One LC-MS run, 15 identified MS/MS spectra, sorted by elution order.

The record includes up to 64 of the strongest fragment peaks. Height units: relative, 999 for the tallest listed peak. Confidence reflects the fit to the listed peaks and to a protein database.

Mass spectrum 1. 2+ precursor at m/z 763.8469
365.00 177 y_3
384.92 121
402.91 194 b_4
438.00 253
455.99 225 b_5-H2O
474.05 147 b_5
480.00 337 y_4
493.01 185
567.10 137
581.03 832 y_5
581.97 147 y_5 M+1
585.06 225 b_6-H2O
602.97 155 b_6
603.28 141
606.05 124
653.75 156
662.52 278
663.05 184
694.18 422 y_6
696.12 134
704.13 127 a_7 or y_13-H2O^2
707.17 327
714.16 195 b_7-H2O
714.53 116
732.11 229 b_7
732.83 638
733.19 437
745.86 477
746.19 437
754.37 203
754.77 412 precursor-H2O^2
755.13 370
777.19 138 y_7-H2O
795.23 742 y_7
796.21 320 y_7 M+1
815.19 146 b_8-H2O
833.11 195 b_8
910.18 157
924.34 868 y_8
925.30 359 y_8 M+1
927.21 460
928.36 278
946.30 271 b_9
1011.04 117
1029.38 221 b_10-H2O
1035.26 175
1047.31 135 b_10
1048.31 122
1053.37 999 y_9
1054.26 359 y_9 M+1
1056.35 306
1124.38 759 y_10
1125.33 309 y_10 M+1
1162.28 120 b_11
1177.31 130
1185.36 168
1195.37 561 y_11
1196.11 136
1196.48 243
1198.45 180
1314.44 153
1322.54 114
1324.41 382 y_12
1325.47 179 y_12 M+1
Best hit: TTEAAEETLTDSMK - very high, 99%

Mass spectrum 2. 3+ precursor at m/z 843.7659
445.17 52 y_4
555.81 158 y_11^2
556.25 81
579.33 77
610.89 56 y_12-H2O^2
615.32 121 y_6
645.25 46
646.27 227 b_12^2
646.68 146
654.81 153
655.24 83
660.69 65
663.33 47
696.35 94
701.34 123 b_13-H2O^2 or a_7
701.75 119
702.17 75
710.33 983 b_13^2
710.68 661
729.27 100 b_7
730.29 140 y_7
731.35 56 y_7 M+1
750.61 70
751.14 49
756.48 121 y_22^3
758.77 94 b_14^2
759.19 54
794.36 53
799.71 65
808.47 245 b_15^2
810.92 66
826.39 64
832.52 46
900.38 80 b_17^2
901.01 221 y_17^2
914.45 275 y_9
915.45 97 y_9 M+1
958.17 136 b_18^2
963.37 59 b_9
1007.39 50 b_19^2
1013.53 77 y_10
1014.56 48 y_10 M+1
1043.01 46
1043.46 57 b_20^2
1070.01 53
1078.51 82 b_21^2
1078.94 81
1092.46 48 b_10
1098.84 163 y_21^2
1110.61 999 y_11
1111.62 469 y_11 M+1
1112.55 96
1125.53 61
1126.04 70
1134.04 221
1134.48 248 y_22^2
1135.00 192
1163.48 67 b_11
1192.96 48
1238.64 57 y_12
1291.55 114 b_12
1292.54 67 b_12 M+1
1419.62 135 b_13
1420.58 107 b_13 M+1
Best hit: VYAGSNHPHEAQQPVALDVAALNK - very high, 99%

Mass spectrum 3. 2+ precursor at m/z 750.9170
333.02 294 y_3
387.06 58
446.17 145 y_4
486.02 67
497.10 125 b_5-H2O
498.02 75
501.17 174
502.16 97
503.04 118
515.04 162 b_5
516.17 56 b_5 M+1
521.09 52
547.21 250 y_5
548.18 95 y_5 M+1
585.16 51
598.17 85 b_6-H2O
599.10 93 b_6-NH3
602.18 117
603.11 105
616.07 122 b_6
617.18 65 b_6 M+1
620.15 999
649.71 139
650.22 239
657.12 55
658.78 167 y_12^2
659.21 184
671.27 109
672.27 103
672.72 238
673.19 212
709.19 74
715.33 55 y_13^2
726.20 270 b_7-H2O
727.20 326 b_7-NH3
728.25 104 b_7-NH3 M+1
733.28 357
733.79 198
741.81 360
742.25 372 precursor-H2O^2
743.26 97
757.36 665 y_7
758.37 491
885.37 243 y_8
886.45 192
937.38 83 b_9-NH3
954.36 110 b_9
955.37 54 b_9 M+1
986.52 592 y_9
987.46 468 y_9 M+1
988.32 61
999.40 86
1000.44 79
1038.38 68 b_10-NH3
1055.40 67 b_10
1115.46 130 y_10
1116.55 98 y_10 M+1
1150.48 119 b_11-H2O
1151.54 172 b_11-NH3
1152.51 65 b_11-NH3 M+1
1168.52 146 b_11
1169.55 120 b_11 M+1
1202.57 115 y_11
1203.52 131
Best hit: ALNSETQPITISVK - very high, 99%

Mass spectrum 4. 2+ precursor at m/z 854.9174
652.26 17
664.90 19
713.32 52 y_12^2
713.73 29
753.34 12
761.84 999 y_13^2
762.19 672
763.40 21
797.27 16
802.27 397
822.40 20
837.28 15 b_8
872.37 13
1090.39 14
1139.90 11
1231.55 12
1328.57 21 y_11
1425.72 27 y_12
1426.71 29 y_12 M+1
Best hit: DAPPPPFDQVQDQVR - high, 90%

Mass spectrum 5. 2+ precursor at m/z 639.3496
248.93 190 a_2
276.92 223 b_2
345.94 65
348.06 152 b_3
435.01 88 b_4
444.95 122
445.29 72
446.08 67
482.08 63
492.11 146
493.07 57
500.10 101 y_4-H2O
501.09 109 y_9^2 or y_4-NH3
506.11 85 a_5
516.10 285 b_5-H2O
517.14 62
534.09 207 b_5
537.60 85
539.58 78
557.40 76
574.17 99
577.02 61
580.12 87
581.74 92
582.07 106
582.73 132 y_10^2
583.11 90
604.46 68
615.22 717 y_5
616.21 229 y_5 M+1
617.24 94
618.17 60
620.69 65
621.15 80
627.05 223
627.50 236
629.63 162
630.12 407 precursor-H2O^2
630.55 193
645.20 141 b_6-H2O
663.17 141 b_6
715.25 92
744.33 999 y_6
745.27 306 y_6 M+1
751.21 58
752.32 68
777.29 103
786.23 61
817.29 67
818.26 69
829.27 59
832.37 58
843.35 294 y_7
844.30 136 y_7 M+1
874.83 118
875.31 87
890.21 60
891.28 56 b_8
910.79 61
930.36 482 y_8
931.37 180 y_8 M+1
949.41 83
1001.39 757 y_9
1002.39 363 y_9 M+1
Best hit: LYASVEPMVLR - very high, 99%

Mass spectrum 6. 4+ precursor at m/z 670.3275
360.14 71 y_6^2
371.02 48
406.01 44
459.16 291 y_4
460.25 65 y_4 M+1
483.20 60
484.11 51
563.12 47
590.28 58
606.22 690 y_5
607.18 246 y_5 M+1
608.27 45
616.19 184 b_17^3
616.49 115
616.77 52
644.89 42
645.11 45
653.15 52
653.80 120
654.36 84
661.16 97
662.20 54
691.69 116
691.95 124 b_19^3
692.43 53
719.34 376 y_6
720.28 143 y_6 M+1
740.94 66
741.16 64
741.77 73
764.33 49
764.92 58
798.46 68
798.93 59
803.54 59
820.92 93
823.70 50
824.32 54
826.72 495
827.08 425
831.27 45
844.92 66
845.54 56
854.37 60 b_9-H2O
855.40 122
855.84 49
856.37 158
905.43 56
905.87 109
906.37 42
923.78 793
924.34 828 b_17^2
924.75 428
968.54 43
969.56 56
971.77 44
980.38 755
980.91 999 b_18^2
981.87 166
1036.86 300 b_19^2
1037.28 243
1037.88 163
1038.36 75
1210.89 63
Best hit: AEAGEDVLSHPHSEEEEILFAQIK - high, 90%

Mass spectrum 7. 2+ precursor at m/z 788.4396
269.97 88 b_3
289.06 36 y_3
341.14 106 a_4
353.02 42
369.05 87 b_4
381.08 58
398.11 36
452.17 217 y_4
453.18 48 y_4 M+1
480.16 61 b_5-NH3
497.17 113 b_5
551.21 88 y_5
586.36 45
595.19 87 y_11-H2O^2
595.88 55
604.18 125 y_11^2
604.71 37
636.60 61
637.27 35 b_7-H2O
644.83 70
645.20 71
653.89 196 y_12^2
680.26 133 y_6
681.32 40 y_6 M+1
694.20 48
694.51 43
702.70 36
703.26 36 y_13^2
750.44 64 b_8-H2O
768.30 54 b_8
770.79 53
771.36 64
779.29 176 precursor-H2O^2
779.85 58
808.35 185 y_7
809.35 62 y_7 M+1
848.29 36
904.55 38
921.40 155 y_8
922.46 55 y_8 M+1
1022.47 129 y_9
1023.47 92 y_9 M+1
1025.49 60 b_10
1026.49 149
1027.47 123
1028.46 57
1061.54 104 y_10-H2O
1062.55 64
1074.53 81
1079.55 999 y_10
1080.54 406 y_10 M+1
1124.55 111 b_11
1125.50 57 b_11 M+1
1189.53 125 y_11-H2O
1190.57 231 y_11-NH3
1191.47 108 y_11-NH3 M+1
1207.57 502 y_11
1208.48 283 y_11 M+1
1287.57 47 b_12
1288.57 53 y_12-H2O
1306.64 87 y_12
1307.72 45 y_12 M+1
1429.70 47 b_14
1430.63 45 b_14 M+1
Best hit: LGVVQGTLQEVYAAK - very high, 99%

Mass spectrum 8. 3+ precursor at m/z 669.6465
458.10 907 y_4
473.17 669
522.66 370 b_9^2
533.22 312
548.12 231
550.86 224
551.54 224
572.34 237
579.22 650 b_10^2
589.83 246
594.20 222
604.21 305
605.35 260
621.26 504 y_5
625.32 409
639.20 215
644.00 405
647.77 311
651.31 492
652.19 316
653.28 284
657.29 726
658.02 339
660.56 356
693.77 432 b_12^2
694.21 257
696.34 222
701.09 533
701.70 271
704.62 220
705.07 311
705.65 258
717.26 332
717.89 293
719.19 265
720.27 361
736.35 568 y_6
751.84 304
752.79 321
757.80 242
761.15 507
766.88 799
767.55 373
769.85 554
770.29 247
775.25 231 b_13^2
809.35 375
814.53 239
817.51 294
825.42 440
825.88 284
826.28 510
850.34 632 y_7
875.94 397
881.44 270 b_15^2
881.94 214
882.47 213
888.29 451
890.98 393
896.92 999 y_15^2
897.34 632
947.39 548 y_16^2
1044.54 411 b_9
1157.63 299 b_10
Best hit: ITDDFHMIALNDYPDAR - very high, 99%

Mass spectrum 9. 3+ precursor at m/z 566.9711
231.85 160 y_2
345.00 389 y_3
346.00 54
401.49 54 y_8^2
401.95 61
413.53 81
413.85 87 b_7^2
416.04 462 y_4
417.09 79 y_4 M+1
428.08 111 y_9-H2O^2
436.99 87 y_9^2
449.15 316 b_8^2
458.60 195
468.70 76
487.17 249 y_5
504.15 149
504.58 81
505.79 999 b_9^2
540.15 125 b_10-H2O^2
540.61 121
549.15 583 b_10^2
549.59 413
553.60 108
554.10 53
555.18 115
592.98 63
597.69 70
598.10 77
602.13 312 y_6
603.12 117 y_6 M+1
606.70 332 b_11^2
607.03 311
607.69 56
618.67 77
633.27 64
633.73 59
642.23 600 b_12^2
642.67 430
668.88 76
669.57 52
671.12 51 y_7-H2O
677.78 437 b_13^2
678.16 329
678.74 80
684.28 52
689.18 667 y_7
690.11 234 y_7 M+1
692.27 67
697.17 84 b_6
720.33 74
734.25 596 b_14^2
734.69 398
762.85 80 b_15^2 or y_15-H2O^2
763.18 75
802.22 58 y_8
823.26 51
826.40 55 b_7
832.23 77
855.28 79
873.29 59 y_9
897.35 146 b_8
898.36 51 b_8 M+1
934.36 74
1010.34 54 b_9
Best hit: RPGWSLEALSDAALGR - high, 90%

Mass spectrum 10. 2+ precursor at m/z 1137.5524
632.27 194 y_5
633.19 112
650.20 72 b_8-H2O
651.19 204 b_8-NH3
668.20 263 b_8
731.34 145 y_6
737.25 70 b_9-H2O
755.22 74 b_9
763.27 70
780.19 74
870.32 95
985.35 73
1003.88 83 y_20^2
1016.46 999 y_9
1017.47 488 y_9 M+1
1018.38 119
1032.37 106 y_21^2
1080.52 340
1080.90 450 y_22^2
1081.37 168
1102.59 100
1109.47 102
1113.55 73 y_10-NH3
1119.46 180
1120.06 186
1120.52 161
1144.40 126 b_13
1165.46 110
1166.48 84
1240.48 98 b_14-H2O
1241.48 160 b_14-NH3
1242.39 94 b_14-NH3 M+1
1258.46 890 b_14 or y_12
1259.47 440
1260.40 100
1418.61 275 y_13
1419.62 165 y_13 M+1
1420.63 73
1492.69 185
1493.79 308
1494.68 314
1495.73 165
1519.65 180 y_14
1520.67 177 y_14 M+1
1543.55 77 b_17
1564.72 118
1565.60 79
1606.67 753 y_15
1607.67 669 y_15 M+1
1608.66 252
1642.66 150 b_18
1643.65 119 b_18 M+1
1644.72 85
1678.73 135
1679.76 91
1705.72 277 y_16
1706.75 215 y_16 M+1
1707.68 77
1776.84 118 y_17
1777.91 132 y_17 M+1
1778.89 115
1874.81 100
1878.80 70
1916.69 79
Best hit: NPGGATAVSTC[Carbamidomethyl]GANPGMVSWLVK - very high, 99%

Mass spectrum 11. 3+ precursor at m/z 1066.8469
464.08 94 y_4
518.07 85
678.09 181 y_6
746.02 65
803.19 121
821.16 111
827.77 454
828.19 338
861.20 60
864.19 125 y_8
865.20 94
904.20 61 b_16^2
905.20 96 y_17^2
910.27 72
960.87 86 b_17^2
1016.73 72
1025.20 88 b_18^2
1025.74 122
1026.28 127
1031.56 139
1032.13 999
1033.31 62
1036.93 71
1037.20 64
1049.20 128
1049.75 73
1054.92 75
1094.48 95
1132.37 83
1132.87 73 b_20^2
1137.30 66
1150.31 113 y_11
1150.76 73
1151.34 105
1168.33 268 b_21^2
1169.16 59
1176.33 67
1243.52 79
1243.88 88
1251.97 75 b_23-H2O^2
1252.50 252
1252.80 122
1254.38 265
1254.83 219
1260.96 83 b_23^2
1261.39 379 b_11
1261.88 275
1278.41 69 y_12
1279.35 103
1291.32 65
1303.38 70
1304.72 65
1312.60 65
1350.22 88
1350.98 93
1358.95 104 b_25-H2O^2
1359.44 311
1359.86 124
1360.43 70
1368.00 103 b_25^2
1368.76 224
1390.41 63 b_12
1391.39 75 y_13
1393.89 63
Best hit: DAVFVDEIEKDESTQTLQSQASVTISDDK - high, 90%

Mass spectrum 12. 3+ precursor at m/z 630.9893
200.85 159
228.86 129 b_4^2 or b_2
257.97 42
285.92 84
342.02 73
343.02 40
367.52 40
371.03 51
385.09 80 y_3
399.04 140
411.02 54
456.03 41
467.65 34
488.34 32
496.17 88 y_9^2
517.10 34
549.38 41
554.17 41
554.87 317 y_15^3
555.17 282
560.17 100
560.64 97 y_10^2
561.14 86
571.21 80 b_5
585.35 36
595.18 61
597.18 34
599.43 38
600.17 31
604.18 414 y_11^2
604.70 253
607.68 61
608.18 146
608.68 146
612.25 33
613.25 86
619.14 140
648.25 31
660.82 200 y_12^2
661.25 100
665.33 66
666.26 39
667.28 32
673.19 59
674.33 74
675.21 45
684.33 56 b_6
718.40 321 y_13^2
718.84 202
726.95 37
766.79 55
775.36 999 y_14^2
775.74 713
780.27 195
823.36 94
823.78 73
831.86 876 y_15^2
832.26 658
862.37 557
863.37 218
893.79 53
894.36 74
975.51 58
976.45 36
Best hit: DLLNDLSEGLSHPDPIR - very high, 99%

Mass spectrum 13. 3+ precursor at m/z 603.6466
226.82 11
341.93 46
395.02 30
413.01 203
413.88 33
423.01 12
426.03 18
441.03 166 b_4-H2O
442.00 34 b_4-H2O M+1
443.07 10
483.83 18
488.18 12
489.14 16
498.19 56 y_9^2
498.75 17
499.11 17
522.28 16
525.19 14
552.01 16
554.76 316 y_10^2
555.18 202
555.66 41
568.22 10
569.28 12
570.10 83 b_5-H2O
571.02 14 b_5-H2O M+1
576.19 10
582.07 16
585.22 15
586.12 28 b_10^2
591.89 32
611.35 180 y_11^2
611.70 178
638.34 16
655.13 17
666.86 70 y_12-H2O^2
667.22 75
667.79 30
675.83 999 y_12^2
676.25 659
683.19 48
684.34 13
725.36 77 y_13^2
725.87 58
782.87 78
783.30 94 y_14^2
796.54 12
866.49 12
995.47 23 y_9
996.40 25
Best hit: EDDVEILEDLIVAAHK - very high, 99%

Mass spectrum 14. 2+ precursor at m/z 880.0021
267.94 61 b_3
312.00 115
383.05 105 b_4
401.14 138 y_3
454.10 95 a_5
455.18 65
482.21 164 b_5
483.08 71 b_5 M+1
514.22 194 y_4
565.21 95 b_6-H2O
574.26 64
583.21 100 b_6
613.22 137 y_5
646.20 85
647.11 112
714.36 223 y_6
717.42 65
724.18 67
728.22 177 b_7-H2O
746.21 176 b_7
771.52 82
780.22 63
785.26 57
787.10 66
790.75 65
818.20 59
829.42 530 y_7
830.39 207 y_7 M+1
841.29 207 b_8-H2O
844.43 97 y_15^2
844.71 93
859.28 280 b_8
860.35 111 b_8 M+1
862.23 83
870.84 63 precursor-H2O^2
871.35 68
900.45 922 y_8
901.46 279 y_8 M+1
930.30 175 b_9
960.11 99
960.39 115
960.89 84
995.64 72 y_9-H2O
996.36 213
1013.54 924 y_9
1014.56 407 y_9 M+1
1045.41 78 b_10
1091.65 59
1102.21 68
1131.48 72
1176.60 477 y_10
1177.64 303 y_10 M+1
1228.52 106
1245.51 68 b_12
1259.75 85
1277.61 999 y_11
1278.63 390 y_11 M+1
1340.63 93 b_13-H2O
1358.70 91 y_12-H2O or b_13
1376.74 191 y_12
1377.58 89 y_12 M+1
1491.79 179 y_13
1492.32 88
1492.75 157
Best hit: APVDVTYLADTVILLR - very high, 99%

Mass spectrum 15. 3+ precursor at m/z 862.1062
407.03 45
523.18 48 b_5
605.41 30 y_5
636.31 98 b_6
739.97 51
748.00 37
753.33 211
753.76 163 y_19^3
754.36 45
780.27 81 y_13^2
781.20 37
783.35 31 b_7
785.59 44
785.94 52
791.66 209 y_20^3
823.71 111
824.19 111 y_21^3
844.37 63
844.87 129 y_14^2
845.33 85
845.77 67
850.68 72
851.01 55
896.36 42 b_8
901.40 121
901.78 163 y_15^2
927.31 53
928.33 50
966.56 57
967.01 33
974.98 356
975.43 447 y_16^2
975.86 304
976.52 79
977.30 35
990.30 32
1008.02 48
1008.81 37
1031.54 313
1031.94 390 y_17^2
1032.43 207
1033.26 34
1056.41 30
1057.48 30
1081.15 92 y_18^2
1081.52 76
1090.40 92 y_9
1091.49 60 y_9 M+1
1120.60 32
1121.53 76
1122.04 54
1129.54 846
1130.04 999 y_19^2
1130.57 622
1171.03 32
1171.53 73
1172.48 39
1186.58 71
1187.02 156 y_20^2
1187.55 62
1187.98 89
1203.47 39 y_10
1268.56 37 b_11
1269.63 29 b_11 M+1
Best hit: DPNPVIFLENEILYGQHFDVPK - very high, 99%

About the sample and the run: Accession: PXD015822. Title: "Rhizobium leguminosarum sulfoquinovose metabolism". Sample source (organism): Rhizobium cf. leguminosarum. Experimental condition: material: whole cell lysate; treatment: sulfoquinovose. Digestion was done with trypsin. Peptides were fragmented with CID and the spectra were recorded on LTQ Orbitrap Elite. Expect fragment mass errors of up to 0.5 m/z.